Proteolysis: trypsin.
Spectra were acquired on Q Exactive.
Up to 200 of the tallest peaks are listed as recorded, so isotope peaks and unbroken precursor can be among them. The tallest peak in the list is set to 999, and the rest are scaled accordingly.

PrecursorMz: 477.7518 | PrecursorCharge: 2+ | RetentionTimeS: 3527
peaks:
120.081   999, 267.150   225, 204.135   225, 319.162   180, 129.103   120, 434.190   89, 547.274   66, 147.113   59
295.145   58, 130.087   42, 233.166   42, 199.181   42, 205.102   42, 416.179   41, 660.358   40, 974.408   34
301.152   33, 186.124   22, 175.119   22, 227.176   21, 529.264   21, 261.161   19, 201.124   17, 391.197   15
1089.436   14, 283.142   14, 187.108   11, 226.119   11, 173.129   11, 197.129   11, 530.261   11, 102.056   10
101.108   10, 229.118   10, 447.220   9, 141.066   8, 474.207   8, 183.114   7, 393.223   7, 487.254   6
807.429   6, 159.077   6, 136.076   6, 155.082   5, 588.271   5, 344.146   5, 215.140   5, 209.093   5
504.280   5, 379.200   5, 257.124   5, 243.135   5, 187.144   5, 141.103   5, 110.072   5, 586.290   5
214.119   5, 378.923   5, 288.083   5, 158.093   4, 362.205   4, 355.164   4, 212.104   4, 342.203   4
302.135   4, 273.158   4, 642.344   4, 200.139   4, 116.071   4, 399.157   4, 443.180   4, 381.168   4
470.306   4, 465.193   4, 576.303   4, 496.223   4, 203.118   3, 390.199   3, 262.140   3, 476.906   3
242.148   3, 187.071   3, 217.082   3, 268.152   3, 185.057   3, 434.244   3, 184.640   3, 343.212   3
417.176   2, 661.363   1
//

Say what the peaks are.
147.113 is y1 +K, 204.135 is y2 +G, 319.162 is y3 +N(deam), 434.190 is y4 +D, 547.274 is y5 +L, 660.358 is y6 +L, 807.429 is y7 +F, 295.145 is b2 +FF, 129.103 is y1-H2O, 130.087 is y1-NH3, 186.124 is y2-H2O, 187.108 is y2-NH3, 301.152 is y3-H2O, 302.135 is y3-NH3, 416.179 is y4-H2O, 529.264 is y5-H2O, 642.344 is y6-H2O, 267.150 is a2, 199.181 is internal LL-CO, 201.124 is internal LD-CO, 227.176 is internal LL, 229.118 is internal LD, 233.166 is internal FL-CO, 261.161 is internal FL, 288.083 is internal DN(deam)G, 342.203 is internal LLD, 344.146 is internal LDN(deam), 101.108 is immonium K, 120.081 is immonium F, 268.152 is a2 iso1, 661.363 is y6 iso1

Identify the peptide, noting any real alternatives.
FFLLDN(deam)GK (99%)

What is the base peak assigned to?
It is immonium F at m/z 120.081: the immonium ion of phenylalanine.

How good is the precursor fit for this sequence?
Expected m/z 477.7502; deviation +3.4 ppm.

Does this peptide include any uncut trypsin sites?
Zero.